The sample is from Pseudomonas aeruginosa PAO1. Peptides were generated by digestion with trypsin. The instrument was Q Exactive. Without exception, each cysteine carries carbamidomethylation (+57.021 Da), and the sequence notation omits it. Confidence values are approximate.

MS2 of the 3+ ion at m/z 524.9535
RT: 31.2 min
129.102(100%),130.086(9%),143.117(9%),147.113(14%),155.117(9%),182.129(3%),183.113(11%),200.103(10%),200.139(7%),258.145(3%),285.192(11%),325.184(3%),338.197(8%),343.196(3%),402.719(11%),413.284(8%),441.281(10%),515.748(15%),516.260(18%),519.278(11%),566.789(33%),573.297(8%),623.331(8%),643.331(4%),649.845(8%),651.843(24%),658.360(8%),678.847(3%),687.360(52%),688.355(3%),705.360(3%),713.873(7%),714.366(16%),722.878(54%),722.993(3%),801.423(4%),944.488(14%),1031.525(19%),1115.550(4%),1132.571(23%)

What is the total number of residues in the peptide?
Residue count: 16.

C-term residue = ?
K (lysine).

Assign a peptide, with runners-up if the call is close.
KAAGITSGSARPNSQK (confidence 0.99)

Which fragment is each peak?
129.102: y1-H2O, 722.878: y15^2, 687.360: y14^2, 566.789: y11^2, 651.843: y13^2, 1132.571: y11, 1031.525: y10, 516.260: y10^2, 714.366: y15-NH3^2, 147.113: y1, 944.488: y9, 519.278: p-NH3^3, 183.113: b2-NH3, 200.103: AAG internal, 441.281: b5, 130.086: y1-NH3, 649.845: b14^2, 623.331: y12^2, 413.284: a5, 573.297: y5, 713.873: b15^2, 200.139: b2, 1115.550: y11-NH3, 643.331: y13-NH3^2, 182.129: b2-H2O, 343.196: AGIT internal, 705.360: b15-NH3^2, 258.145: y2-NH3, 678.847: y14-NH3^2

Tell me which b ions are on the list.
b2, b5, b14 and b15.